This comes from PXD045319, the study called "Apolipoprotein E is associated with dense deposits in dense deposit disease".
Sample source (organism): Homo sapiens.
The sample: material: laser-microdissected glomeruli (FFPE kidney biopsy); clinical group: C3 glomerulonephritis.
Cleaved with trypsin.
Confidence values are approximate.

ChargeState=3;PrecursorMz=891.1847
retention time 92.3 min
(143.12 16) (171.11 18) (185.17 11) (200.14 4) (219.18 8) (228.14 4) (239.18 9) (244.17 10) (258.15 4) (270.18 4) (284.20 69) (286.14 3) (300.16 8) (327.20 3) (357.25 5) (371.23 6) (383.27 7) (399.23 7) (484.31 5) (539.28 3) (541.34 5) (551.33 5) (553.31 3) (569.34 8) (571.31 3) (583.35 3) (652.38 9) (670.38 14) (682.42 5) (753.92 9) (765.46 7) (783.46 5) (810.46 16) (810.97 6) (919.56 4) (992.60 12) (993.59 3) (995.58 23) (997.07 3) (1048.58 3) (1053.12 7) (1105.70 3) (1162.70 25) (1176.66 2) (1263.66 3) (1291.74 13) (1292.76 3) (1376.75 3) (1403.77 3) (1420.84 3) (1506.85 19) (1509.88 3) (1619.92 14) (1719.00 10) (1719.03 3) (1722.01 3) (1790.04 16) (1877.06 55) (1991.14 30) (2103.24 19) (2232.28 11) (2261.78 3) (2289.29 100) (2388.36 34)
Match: GLLVGEILSAVLSQEGINILTH[Carbamidomethyl]LPK
ID confidence: 75%
Close rivals: none of these (prob. 25%)
Assigned peaks:
(143.12 16)(a2) (171.11 18)(b2) (185.17 11)(unassigned) (200.14 4)(int. IN-CO) (219.18 8)(unassigned) (228.14 4)(int. IN) (239.18 9)(unassigned) (244.17 10)(y2) (258.15 4)(int. SAV) (270.18 4)(int. LVG) (284.20 69)(b3) (286.14 3)(int. VGE) (300.16 8)(int. GEI) (327.20 3)(unassigned) (357.25 5)(y3) (371.23 6)(int. LSAV) (383.27 7)(b4) (399.23 7)(int. LVGE) (484.31 5)(unassigned) (539.28 3)(unassigned) (541.34 5)(a6) (551.33 5)(y4) (553.31 3)(unassigned) (569.34 8)(b6) (571.31 3)(unassigned) (583.35 3)(unassigned) (652.38 9)(y5) (670.38 14)(unassigned) (682.42 5)(b7) (753.92 9)(y13²⁺) (765.46 7)(y6) (783.46 5)(unassigned) (810.46 16)(y14²⁺) (810.97 6)(unassigned) (919.56 4)(unassigned) (992.60 12)(y8) (993.59 3)(unassigned) (995.58 23)(y18²⁺) (997.07 3)(unassigned) (1048.58 3)(unassigned) (1053.12 7)(unassigned) (1105.70 3)(y9) (1162.70 25)(y10) (1176.66 2)(unassigned) (1263.66 3)(unassigned) (1291.74 13)(y11) (1292.76 3)(unassigned) (1376.75 3)(unassigned) (1403.77 3)(unassigned) (1420.84 3)(unassigned) (1506.85 19)(y13) (1509.88 3)(b15) (1619.92 14)(y14) (1719.00 10)(y15) (1719.03 3)(unassigned) (1722.01 3)(unassigned) (1790.04 16)(y16) (1877.06 55)(y17) (1991.14 30)(unassigned) (2103.24 19)(y19) (2232.28 11)(y20) (2261.78 3)(unassigned) (2289.29 100)(y21) (2388.36 34)(y22)